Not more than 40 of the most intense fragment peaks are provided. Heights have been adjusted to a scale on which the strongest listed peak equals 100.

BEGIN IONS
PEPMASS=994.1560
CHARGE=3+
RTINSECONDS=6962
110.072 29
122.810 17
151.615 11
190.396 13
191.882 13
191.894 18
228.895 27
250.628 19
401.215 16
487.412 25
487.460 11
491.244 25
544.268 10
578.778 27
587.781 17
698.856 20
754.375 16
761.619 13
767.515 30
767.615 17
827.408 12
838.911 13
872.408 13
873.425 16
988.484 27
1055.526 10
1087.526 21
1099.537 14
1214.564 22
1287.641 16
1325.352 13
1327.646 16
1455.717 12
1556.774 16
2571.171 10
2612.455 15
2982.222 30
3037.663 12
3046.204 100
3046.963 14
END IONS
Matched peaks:
ion	m/z
y_3	401.215
y_8	872.408
y_10	1099.537
y_11	1214.564
y_12	1327.646
y_13	1455.717
b_5	873.425
b_7	1087.526
b_7^2	544.268
b_8^2	587.781
b_9	1287.641
b_12^2	827.408
b_8-H2O^2	578.778
b_11-H2O^2	754.375
p-NH3^3	988.484
imm(H)	110.072
Likeliest peptide: [TMT6plex]-EVYHDVDSLHTQIDNLEAEAAPER - 90%
Precursor error: +1.6 ppm; Bonds covered: 10 of 23; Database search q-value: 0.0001; Residues whose order the peaks leave open: E1-D5, V6-D7, H10-T11, N15-L16, E17-A21, P22-R24

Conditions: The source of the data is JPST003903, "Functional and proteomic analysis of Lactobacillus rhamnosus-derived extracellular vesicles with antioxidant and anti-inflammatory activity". The sample comes from Lacticaseibacillus rhamnosus. Sample details: strain: BS-Pro-8 (KCTC 15876BP); material: bacterial vesicles (extracellular vesicles and cell-derived vesicles, pooled); method: TMT 6-plex, nano-LC C18, Orbitrap Exploris 480; tmt channels: extracellular vesicles and cell-derived vesicles. Digestion protease: trypsin. The fragments were produced by HCD.